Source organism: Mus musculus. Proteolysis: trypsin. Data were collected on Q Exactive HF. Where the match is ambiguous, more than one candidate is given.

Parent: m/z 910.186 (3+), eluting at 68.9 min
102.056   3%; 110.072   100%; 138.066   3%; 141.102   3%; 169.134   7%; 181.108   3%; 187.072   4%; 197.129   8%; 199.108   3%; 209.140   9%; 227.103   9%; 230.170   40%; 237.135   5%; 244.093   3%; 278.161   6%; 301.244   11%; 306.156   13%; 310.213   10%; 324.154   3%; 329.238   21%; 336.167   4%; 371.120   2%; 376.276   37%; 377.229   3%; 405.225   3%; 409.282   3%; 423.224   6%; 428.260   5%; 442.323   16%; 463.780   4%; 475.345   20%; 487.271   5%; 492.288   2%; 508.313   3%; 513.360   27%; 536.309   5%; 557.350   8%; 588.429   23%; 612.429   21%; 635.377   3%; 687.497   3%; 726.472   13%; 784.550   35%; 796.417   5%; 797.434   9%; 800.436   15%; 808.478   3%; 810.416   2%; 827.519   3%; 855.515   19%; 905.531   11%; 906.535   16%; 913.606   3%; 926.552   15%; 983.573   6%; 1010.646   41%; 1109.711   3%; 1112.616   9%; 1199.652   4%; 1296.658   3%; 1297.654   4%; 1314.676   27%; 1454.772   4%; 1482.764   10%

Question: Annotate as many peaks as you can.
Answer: 102.056 = imm E; 110.072 = imm H; 169.134 = internal VP-CO; 187.072 = internal GE; 197.129 = internal VP; 199.108 = internal PE-CO; 209.140 = internal HV-CO; 227.103 = internal PE; 230.170 = tag ion; 237.135 = internal HV; 244.093 = internal NE; 301.244 = a1; 306.156 = internal PAH; 310.213 = internal PVL; 324.154 = internal PEP; 329.238 = b1; 376.276 = y1; 405.225 = internal PAHV; 409.282 = internal PVLV; 423.224 = internal VPEP; 442.323 = b2; 475.345 = y2; 513.360 = b3; 536.309 = internal PEPVL; 588.429 = y3; 612.429 = b4; 635.377 = internal PEPVLV; 687.497 = y4; 726.472 = b5; 784.550 = y5; 810.416 = b14²⁺; 827.519 = a6; 855.515 = b6; 926.552 = b7; 983.573 = b8; 1010.646 = y7; 1109.711 = y8; 1112.616 = b9; 1199.652 = b10; 1296.658 = b11-H2O; 1297.654 = b11-NH3; 1314.676 = b11; 1454.772 = a13; 1482.764 = b13

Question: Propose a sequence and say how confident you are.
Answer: [TMT6plex]-VLAVNEAGESDPAHVPEPVLVK[TMT6plex] (99%)
Probably mixed in: [TMT6plex]-VLDQDIPPSFTK[TMT6plex], charge 2, m/z 909.53; its peaks: 557.350 = b3; 800.436 = b5; 808.478 = y5; 905.531 = y6